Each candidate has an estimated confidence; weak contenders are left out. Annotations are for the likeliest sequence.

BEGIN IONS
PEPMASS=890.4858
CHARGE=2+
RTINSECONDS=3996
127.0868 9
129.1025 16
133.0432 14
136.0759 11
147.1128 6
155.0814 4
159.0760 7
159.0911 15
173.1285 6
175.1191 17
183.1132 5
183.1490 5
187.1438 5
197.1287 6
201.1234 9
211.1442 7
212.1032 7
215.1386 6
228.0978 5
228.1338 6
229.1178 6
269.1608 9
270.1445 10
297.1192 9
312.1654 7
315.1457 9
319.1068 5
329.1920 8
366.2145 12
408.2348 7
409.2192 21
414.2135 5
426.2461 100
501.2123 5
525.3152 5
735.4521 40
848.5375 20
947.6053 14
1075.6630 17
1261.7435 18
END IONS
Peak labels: 175.1191 is y1, 329.1920 is y3, 426.2461 is y4, 525.3152 is y5, 735.4521 is y7, 848.5375 is y8, 947.6053 is y9, 1075.6630 is y10, 1261.7435 is y11, 159.0760 is b2, 319.1068 is b3, 312.1654 is y3-NH3, 408.2348 is y4-H2O, 409.2192 is y4-NH3, 501.2123 is b5-H2O, 127.0868 is int. PG-CO, 155.0814 is int. PG, 173.1285 is int. SL-CO, 183.1132 is int. SL-H2O, 183.1490 is int. LP-CO, 197.1287 is int. VP, 201.1234 is int. SL, 211.1442 is int. LP, 228.1338 is int. QV, 315.1457 is int. WQ, 414.2135 is int. WQV, 133.0432 is C(cam) immonium, 159.0911 is W immonium
Ranked matches:
1. TGC[+57.0215]SLWQVLPLVPPGR [99%]
Modified residues: carbamidomethylation on C3
Chemical formula: C81H130N22O21S
Mass error: +3.9 ppm
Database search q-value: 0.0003

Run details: Digestion protease: trypsin. Peptides were fragmented with HCD.